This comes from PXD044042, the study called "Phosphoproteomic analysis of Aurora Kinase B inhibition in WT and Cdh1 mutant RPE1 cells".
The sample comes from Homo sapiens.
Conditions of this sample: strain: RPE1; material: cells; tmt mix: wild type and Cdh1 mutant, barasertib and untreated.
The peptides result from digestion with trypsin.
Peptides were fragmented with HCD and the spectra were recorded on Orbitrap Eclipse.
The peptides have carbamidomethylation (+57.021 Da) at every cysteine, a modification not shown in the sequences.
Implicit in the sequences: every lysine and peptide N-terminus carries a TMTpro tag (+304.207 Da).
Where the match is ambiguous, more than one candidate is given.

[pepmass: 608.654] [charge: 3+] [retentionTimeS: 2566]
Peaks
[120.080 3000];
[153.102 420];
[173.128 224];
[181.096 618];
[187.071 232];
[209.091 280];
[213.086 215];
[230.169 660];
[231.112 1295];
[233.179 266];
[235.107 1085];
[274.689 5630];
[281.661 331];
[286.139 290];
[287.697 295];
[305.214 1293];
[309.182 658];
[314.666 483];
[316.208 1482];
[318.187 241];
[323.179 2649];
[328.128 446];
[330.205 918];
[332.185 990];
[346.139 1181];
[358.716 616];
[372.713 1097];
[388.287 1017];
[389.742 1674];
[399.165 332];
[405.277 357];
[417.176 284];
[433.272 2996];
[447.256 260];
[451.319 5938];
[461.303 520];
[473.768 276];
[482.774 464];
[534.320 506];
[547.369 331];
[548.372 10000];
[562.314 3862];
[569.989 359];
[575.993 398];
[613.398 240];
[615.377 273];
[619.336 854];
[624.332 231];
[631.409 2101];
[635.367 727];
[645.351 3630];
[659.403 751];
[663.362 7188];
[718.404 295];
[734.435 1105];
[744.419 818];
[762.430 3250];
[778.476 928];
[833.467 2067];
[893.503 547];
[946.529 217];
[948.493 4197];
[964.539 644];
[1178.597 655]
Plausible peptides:
* QETVADFT(+79.97)PK	0.99
PTMs: phosphorylation on T8
Molecular formula: C66[13C]14H129N14[15N]4O27P
Backbone bonds with an ion: 8 of 9
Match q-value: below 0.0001
Species: Homo sapiens
Measured neutral mass: 1822.940 Da
Residues the ladder does not order: F7-T8
Peak assignments:
120.080,imm(F)
187.071,int. AD
274.689,y2^2+
286.139,int. VAD
305.214,tag ion
316.208,y3-H3PO4^2+
389.742,y4-H3PO4^2+
405.277,a1
433.272,b1
447.256,y5-H3PO4^2+
451.319,y1
482.774,y6-H3PO4^2+
534.320,a2
548.372,y2
562.314,b2
575.993,p-H3PO4^3+
631.409,y3-H3PO4
635.367,a3
645.351,b3-H2O
663.362,b3
734.435,a4
744.419,b4-H2O
762.430,b4
778.476,y4-H3PO4
833.467,b5
893.503,y5-H3PO4
948.493,b6
964.539,y6-H3PO4
1178.597,b8-H3PO4